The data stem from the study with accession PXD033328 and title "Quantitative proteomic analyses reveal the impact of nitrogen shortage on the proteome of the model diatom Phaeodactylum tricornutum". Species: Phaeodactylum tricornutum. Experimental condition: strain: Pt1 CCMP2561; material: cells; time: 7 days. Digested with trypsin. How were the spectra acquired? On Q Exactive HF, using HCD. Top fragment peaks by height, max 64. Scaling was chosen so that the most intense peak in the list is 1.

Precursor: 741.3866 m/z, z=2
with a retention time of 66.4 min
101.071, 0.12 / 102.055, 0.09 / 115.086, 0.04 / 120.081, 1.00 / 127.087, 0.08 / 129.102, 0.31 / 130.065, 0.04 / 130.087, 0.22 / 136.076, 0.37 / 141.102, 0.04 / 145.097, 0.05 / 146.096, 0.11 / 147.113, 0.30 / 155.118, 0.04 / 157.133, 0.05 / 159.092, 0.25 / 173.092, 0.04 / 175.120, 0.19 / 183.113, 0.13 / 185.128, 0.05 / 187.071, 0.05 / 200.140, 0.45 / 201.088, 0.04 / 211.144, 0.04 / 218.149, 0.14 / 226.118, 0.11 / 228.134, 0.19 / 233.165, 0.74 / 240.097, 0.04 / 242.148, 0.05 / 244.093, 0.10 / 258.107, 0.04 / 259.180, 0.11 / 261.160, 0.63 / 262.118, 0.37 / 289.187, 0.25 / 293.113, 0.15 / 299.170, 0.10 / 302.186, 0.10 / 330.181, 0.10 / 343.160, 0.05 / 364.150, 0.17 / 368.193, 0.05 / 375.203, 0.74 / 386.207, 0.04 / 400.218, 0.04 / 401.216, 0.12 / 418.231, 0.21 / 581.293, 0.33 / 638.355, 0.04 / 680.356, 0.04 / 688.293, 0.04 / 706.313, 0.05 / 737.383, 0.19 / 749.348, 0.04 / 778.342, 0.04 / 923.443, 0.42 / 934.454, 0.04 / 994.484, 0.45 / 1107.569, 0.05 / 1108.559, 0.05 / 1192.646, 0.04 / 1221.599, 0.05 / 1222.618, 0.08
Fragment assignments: [(147.113, "y1 +K"), (218.149, "y2 +A"), (289.187, "y3 +A"), (418.231, "y4 +E"), (581.293, "y5 +Y"), (680.356, "y6 +V"), (737.383, "y7 +G"), (923.443, "y9 +GE"), (994.484, "y10 +A"), (1107.569, "y11 +I"), (261.160, "b2 +LF"), (375.203, "b3 +N"), (129.102, "y1-H2O"), (130.087, "y1-NH3"), (200.140, "y2-H2O"), (400.218, "y4-H2O"), (233.165, "a2"), (157.133, "internal IA-CO"), (173.092, "internal EA-CO"), (185.128, "internal IA"), (187.071, "internal GE"), (201.088, "internal EA"), (228.134, "internal NI"), (240.097, "internal AGE-H2O"), (242.148, "internal IAG"), (244.093, "internal GEG"), (258.107, "internal AGE"), (262.118, "internal FN"), (293.113, "internal YE"), (299.170, "internal NIA"), (343.160, "internal GEGV"), (364.150, "internal YEA"), (102.055, "immonium E"), (120.081, "immonium F"), (136.076, "immonium Y")]
Possible peptides: {"LFNIAGEGVYEAAK": "99%"}
Mods: none
Elemental formula: C68H104N16O21
Calculated mass: 1480.7562 Da
Bonds covered: 11 of 13
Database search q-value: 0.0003
Organism: Phaeodactylum tricornutum
Precursor neutral mass: 1480.759 Da
Residues the ladder does not order: L1-F2, G6-E7